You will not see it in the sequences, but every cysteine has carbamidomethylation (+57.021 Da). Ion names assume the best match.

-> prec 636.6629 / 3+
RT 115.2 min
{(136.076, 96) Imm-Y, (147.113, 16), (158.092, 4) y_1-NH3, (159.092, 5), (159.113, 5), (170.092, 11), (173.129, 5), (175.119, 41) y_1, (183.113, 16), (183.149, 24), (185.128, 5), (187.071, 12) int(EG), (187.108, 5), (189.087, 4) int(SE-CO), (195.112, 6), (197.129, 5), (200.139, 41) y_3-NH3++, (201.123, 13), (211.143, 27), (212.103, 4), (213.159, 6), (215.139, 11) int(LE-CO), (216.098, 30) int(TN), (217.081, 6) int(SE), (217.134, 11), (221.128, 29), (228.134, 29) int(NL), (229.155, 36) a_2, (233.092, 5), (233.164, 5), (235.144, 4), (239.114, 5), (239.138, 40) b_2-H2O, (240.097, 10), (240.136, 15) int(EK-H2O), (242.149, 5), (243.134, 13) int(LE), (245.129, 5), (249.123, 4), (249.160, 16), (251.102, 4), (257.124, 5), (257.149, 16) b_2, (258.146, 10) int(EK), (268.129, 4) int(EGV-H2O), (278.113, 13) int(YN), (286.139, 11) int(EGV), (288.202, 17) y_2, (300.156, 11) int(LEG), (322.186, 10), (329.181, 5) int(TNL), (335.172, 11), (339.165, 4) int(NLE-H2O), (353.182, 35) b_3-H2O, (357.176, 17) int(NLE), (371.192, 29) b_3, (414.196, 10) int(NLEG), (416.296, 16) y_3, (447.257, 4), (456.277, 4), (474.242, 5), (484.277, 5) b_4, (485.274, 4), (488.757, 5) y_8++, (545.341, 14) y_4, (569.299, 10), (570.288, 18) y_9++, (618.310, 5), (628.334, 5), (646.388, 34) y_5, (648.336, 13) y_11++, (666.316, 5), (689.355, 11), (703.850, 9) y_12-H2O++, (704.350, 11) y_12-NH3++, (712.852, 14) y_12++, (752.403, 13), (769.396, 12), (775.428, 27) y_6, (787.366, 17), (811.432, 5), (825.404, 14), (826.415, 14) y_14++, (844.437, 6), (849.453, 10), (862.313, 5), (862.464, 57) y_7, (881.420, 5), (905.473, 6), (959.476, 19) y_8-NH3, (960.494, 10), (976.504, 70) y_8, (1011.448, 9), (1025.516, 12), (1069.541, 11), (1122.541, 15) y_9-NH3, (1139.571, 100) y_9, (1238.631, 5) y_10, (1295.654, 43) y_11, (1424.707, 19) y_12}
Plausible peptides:
- [+42.0106]-LTNLEGVYNSETEKLR	very likely
Chemical formula: C82H134N22O30
Calculated monoisotopic mass: 1906.9636 Da
Precursor error: +1.7 ppm
Intensity explained: 69%
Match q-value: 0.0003
Protein: Unconventional myosin-Va (Myo5a, Q99104)
Precursor neutral mass: 1906.967 Da
Order taken from the database: L1-T2

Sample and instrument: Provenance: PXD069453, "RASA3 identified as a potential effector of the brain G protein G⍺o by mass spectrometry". Source organism: Mus musculus. Experimental condition: material: whole brain lysate immunoprecipitate; treatment: control IgG IP; extract: gel plug in-gel tryptic digest. Proteolysis: trypsin. The spectra were recorded on Q Exactive Plus.